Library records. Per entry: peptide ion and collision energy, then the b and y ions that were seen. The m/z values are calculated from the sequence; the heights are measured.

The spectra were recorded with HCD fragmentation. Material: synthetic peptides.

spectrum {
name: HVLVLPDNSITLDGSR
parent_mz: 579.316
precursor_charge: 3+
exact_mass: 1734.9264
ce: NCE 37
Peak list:
175.119 13 [y1], 237.135 35 [b2], 319.172 68 [y3], 350.219 27 [b3], 434.199 25 [y4]
449.287 48 [b4], 488.267 4 [b9++], 547.283 24 [y5], 562.371 63 [b5], 648.331 100 [y6]
761.415 24 [y7], 774.451 7 [b7], 848.447 11 [y8], 888.494 4 [b8], 962.490 3 [y9]
975.526 6 [b9], 1077.517 4 [y10], 1174.570 1 [y11]
}

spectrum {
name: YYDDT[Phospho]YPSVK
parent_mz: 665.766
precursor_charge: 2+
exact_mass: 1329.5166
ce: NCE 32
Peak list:
147.113 23 [y1], 327.134 15 [b2], 430.266 100 [y4], 593.329 25 [y5], 1004.397 40 [y8]
1167.461 16 [y9]
}

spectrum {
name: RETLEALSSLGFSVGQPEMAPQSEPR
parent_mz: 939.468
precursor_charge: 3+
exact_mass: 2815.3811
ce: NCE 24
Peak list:
175.119 3 [y1], 272.172 25 [y2], 357.182 7 [y6++], 387.199 2 [b3], 401.214 3 [y3]
407.227 4 [b7++], 488.246 6 [y4], 494.259 1 [b9++], 500.283 2 [b4], 550.801 4 [b10++]
571.269 56 [y10++], 579.312 17 [b11++], 616.305 2 [y5], 629.325 8 [b5], 635.298 2 [y11++]
652.846 6 [b12++], 696.362 8 [b13++], 700.362 9 [b6], 713.358 50 [y6], 756.859 2 [y14++]
774.407 6 [b15++], 784.395 23 [y7], 813.446 25 [b7], 838.436 8 [b16++], 900.479 9 [b8]
915.435 14 [y8], 951.484 3 [b18++], 987.511 9 [b9], 1017.004 5 [b19++], 1044.478 7 [y9]
1052.523 2 [b20++], 1100.595 14 [b10], 1141.531 100 [y10], 1157.616 15 [b11], 1208.594 1 [b23++]
1269.589 6 [y11], 1304.684 10 [b12], 1326.611 26 [y12], 1330.647 1 [y25++], 1391.717 6 [b13]
1425.679 4 [y13], 1490.785 7 [b14], 1512.711 3 [y14], 1547.806 5 [b15], 1675.865 14 [b16]
}

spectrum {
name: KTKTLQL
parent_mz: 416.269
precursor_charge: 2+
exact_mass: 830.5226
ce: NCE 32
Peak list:
132.102 66 [y1], 230.150 47 [b2], 260.160 34 [y2], 286.692 22 [b5++], 350.721 23 [b6++]
358.245 8 [b3], 373.245 6 [y3], 459.293 11 [b4], 474.292 6 [y4], 572.377 28 [b5]
602.387 33 [y5], 700.435 33 [b6], 703.435 100 [y6]
}

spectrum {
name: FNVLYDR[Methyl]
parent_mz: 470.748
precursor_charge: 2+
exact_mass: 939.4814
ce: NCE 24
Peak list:
189.135 9 [y1], 262.119 100 [b2], 290.658 1 [y4++], 304.162 8 [y2], 340.192 2 [y5++]
361.187 31 [b3], 397.214 1 [y6++], 467.225 85 [y3], 474.271 3 [b4], 580.309 95 [y4]
679.377 78 [y5], 793.420 19 [y6]
}

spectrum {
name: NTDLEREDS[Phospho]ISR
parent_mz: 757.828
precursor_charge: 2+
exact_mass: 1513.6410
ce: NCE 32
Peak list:
175.119 99 [y1], 216.098 44 [b2], 262.151 53 [y2], 331.125 32 [b3], 375.235 65 [y3]
471.706 10 [y7++], 542.233 23 [y4], 592.769 42 [y9++], 858.395 25 [b7], 973.422 100 [b8]
}

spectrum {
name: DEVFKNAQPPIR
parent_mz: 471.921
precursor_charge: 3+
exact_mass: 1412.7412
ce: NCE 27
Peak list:
175.119 4 [y1], 241.658 18 [y4++], 245.077 53 [b2], 344.145 10 [b3], 385.256 12 [y3]
402.698 3 [b7++], 462.275 16 [y8++], 482.309 100 [y4], 491.214 2 [b4], 535.809 29 [y9++]
585.343 32 [y10++], 610.367 5 [y5], 619.309 1 [b5], 681.404 4 [y6], 733.352 3 [b6]
795.447 13 [y7], 804.389 6 [b7], 923.542 2 [y8], 932.447 2 [b8]
}

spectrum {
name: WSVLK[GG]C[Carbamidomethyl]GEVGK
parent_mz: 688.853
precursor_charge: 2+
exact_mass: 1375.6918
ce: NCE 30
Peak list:
147.113 15 [y1], 204.134 56 [y2], 274.119 40 [b2], 303.203 29 [y3], 373.187 18 [b3]
432.245 6 [y4], 446.221 7 [y7++], 486.271 9 [b4], 489.267 24 [y5], 502.763 26 [y8++]
552.298 30 [y9++], 595.814 13 [y10++], 649.297 92 [y6], 728.409 13 [b5], 888.440 8 [b6]
891.435 90 [y7], 1004.519 100 [y8], 1074.504 7 [b8], 1103.588 54 [y9], 1173.572 10 [b9]
1190.620 43 [y10], 1230.594 3 [b10]
}

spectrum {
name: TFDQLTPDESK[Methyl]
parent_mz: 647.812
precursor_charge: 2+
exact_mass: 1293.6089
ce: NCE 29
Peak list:
161.128 2 [y1], 248.160 17 [y2], 249.123 43 [b2], 295.145 3 [y5++], 364.150 23 [b3]
377.203 17 [y3], 466.240 1 [y8++], 492.209 15 [b4], 589.283 95 [y5], 605.293 10 [b5]
690.330 100 [y6], 706.341 4 [b6], 803.415 60 [y7], 931.473 22 [y8], 1046.500 86 [y9]
1193.568 1 [y10]
}

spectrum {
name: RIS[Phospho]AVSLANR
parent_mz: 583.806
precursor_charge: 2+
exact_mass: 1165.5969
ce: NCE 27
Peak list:
175.119 37 [y1], 270.192 41 [b2], 289.162 10 [y2], 360.199 16 [y3], 437.191 10 [b3]
473.283 13 [y4], 508.228 7 [b4], 560.315 54 [y5], 607.296 37 [b5], 659.383 25 [y6]
730.421 100 [y7], 807.412 4 [b7], 878.450 12 [b8], 897.419 25 [y8], 992.492 10 [b9]
}

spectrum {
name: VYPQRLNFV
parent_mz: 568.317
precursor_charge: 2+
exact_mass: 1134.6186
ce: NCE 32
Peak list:
118.086 3 [y1], 263.139 7 [b2], 265.155 5 [y2], 437.251 38 [y7++], 648.383 5 [y5]
776.441 11 [y6], 871.478 2 [b7], 873.494 100 [y7]
}